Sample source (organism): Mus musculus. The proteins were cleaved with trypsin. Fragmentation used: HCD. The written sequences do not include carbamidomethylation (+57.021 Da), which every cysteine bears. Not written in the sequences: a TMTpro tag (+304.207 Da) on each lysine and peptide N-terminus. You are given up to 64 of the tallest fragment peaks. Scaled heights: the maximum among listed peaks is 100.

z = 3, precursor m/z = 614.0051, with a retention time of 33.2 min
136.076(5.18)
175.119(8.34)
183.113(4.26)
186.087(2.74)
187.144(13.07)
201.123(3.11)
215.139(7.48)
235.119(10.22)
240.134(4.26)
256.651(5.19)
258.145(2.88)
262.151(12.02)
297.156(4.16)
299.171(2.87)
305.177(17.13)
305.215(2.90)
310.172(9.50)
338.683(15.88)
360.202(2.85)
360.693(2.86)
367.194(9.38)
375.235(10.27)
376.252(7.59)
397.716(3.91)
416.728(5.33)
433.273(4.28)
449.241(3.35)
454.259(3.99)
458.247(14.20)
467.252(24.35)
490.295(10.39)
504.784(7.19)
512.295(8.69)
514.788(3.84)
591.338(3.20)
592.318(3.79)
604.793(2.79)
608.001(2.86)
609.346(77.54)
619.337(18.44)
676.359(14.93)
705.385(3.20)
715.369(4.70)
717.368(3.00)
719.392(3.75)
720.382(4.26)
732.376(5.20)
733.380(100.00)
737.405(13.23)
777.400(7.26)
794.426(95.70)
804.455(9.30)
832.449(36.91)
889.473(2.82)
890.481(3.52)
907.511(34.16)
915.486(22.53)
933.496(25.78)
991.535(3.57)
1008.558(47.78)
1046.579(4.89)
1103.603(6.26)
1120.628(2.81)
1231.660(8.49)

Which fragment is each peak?
175.119 y1, 183.113 internal VT-H2O, 186.087 internal GQ, 187.144 internal TL-CO, 201.123 internal VT, 215.139 internal TL, 235.119 internal PH, 240.134 internal GVT-H2O, 256.651 y4^2+, 258.145 internal GVT, 262.151 y2, 299.171 internal LGQ, 305.177 y5^2+, 305.215 tag ion, 360.202 y6-H2O^2+, 360.693 y6-NH3^2+, 375.235 y3, 376.252 b1, 397.716 y7^2+, 433.273 b2, 454.259 y8^2+, 490.295 b3, 504.784 y9^2+, 512.295 y4, 591.338 y5-H2O, 592.318 y5-NH3, 608.001 parent-H2O^3+, 609.346 y5, 619.337 b4, 676.359 b5, 705.385 a6, 715.369 b6-H2O, 719.392 y6-H2O, 720.382 y6-NH3, 733.380 b6, 737.405 y6, 777.400 y7-NH3, 794.426 y7, 804.455 a7, 832.449 b7, 890.481 y8-NH3, 907.511 y8, 915.486 b8-H2O, 933.496 b8, 991.535 y9-NH3, 1008.558 y9, 1046.579 b9, 1103.603 b10, 1231.660 b11

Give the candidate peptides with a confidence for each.
AGGEGGVTLGQPHLSR (confident)

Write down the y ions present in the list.
y1, y2, y3, y4, y5, y6, y7, y8 and y9.

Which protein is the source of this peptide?
Eukaryotic translation initiation factor 2 subunit 3, X-linked (Eif2s3x, Q9Z0N1), residues 2 to 17.

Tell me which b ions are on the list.
b1, b2, b3, b4, b5, b6, b7, b8, b9, b10 and b11.

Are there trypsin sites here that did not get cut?
The peptide contains none.